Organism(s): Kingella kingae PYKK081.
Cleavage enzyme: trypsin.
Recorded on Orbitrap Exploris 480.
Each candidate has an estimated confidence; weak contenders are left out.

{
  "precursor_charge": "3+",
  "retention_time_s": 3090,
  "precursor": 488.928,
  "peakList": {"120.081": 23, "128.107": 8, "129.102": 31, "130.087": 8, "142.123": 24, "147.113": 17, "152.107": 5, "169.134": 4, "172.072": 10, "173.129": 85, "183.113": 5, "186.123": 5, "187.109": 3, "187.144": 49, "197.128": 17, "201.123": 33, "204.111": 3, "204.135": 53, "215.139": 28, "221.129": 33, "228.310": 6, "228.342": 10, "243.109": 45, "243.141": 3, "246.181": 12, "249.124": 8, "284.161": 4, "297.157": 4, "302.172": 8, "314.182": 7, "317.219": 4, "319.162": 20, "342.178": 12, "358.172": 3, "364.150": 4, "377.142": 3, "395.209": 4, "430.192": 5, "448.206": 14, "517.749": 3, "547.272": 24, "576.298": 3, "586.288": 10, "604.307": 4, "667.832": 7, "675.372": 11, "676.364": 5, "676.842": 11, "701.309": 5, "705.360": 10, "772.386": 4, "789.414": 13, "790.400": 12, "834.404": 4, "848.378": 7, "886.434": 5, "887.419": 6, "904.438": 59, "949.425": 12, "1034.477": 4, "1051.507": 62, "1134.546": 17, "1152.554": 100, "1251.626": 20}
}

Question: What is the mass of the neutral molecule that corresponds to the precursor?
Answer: (m/z − 1.00728) × 3 = 1463.762 Da.

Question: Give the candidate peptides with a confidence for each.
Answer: ITVTFNNKVEDGK
Confidence: 0.99

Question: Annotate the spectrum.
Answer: y1 147.11; y2 204.14; y3 319.16; y4 448.21; y5 547.27; y6 675.37; y7 789.41; y7++ 395.21; y10++ 576.30; b2 215.14; b6 676.36; b7 790.40; y1-H2O 129.10; y1-NH3 130.09; y2-H2O 186.12; y2-NH3 187.11; y4-H2O 430.19; y8-NH3 886.43; y10-NH3 1134.55; y12-NH3++ 667.83; b2-H2O 197.13; b7-H2O 772.39; a2 187.14; TVT-H2O internal 284.16; TVT internal 302.17; Imm-F 120.08

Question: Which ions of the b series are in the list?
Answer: b2, b6 and b7.

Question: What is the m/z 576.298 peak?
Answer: Identity of m/z 576.298: y10++ - the last 10 residues (TFNNKVEDGK), charge 2+.

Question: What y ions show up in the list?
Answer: y1, y2, y3, y4, y5, y6, y7 and y10.